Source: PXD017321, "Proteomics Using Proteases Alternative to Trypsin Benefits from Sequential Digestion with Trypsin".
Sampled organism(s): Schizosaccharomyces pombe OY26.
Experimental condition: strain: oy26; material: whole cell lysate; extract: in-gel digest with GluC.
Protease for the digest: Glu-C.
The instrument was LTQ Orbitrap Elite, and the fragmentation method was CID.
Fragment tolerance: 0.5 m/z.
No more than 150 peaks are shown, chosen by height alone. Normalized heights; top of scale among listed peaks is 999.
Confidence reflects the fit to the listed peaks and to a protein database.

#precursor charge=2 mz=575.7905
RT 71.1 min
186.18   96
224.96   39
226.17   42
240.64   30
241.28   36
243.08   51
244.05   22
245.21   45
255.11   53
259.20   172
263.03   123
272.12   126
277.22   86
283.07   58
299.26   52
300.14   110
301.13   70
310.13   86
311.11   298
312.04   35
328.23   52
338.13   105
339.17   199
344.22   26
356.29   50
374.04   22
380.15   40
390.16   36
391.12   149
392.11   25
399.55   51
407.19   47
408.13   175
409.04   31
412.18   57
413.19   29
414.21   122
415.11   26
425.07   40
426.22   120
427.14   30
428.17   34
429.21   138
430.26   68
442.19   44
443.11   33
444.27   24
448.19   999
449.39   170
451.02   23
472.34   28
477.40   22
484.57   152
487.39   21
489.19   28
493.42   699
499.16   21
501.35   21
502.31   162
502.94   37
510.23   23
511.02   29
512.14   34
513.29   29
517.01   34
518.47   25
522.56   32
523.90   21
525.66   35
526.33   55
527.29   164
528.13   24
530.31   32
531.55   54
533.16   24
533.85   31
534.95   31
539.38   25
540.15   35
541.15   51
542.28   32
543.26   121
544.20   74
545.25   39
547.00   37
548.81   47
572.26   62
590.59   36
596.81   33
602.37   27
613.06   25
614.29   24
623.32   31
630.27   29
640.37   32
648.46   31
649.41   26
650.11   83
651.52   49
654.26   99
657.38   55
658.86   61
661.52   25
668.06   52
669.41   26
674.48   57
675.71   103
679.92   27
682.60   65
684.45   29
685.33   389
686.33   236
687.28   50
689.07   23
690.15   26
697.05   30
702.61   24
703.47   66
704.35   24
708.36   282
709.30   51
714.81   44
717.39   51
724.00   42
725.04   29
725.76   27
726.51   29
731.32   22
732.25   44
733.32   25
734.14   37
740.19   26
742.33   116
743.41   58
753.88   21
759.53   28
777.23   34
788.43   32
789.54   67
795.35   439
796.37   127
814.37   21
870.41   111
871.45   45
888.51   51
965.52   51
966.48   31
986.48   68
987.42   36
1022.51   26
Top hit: QGGISFIGKDE (prob. 99%)
Calculated mass: 1149.5666 Da; Precursor mass error: -0.1 ppm; Share of listed intensity explained: 45%; Bond coverage: 9 of 10; Organism: Schizosaccharomyces pombe; Observed mass: 1149.566 Da
Labelled peaks: y4 (448.19); b10-H2O++ (493.42); y7 (795.35); b7-H2O (685.33); y6 (708.36); b4-NH3 (339.17); y4 isotope (449.39); b10++ (502.31); y3 (391.12); y7 isotope (796.37); y5-H2O++ (272.12); y2 (263.03); y5-H2O (543.26); b5-NH3 (426.22); b8-H2O (742.33); b9-H2O (870.41); b4-H2O (338.13); b2 (186.18); b10-NH3 (986.48); b6-H2O (572.26); b3 (243.08); y6 isotope (709.30); b9 (888.51); b10-NH3 isotope (987.42); b5-NH3 isotope (427.14); y10 (1022.51); y3 isotope (392.11)